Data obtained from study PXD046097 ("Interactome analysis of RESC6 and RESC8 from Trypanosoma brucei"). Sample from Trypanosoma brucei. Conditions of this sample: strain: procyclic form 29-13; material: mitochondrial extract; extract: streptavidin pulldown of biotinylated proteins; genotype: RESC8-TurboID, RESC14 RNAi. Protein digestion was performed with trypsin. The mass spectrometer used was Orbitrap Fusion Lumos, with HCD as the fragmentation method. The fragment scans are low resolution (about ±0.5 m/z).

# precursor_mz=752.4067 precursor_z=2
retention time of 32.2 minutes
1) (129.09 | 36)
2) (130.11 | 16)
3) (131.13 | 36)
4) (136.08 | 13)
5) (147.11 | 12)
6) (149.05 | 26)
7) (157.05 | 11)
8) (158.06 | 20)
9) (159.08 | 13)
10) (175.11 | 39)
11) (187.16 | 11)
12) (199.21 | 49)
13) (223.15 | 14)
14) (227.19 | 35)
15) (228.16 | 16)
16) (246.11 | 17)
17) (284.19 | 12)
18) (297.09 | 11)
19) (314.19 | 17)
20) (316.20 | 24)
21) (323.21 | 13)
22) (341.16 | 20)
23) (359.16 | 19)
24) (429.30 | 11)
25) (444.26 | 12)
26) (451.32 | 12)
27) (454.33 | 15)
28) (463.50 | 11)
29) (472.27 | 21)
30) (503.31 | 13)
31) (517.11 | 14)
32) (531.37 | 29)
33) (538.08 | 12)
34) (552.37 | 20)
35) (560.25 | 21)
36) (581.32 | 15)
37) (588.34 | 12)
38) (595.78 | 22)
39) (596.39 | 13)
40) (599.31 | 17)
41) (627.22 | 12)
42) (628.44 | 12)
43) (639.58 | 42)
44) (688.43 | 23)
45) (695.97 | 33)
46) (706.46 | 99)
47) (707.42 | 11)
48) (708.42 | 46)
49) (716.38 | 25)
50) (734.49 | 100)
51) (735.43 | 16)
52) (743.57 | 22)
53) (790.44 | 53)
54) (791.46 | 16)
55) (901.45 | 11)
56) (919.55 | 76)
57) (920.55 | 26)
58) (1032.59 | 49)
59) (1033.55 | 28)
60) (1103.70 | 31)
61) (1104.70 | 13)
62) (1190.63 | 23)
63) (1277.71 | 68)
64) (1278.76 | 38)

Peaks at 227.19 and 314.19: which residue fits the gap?
Spacing 87.00 -> serine (S), residue mass 87.03.

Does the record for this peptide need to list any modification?
No.

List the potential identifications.
ILSSAIEGSDKVER (99%)

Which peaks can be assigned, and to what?
- 175.11: y1
- 199.21: a2
- 227.19: b2
- 314.19: b3
- 444.26: a5
- 454.33: b5-H2O
- 472.27: b5
- 517.11: y9++
- 531.37: y4
- 552.37: y10++
- 595.78: y11++
- 628.44: y5-H2O
- 639.58: y12++
- 695.97: y13++
- 716.38: y6-NH3
- 743.57: precursor-H2O++
- 790.44: y7
- 791.46: y7 M+1
- 901.45: y8-H2O
- 919.55: y8
- 920.55: y8 M+1
- 1032.59: y9
- 1033.55: y9 M+1
- 1103.70: y10
- 1104.70: y10 M+1
- 1190.63: y11
- 1277.71: y12
- 1278.76: y12 M+1

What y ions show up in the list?
y1, y4, y7, y8, y9, y10, y11, y12 and y13.

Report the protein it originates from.
Trans-sialidase (Tb07.25D22.110, Q57XJ2), residues 114 to 127 (shared; other genes: 1).

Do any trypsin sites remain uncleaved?
After K11; 1 in total.

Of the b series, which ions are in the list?
b2, b3 and b5.